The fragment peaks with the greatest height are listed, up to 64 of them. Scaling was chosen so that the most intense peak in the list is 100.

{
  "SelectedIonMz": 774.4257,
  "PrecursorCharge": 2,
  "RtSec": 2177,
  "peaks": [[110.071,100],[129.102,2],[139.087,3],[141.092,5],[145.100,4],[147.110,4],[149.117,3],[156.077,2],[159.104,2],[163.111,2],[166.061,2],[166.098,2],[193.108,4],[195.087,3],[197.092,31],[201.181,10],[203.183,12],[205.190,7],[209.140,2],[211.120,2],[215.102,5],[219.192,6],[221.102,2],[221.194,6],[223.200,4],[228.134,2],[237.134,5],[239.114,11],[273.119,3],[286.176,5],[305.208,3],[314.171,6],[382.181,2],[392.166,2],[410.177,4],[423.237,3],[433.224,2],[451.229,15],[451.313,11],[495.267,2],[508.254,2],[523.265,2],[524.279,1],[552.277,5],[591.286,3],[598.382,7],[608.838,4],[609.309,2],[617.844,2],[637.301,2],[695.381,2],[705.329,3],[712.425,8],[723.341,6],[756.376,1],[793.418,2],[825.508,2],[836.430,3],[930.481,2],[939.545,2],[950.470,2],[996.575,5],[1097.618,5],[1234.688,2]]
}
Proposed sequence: [Acetyl]-TAVHTGNINFK[iTRAQ8plex]
Est. probability: 99%
Alternative assignments: none
Modified residues: acetylation on the N-terminus and an iTRAQ 8-plex tag on K11
Molecular formula: C62[13C]7H110N19[15N]O20
Precursor mass error: -2.7 ppm
Share of listed intensity explained: 73%
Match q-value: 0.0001
Measured neutral mass: 1546.837 Da
Fragment ions: 451.31 (y1+), 598.38 (y2+), 712.43 (y3+), 825.51 (y4+), 939.55 (y5+), 996.58 (y6+), 1097.62 (y7+), 1234.69 (y8+), 617.84 (y8++), 215.10 (b2+), 314.17 (b3+), 451.23 (b4+), 552.28 (b5+), 609.31 (b6+), 723.34 (b7+), 836.43 (b8+), 950.47 (b9+), 608.84 (y8-H2O++), 197.09 (b2-H2O+), 433.22 (b4-H2O+), 591.29 (b6-H2O+), 705.33 (b7-H2O+), 286.18 (a3+), 423.24 (a4+), 524.28 (a5+), 209.14 (internal-VH-CO), 211.12 (internal-HT-CO), 221.10 (internal-HT-H2O), 228.13 (internal-NI), 237.13 (internal-VH), 239.11 (internal-HT), 273.12 (internal-TGN), 410.18 (internal-HTGN), 110.07 (imm H)

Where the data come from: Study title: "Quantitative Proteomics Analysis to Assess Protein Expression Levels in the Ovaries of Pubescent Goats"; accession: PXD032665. The sample was taken from Capra hircus. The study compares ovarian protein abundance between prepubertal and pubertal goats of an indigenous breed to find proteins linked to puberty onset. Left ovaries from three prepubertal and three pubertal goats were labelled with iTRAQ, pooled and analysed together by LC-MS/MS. Conditions of this sample: strain: Anhui white goat; material: ovary; itraq mix: prepubertal and pubertal ovaries. The peptides result from digestion with trypsin. The instrument in this experiment was Q Exactive HF.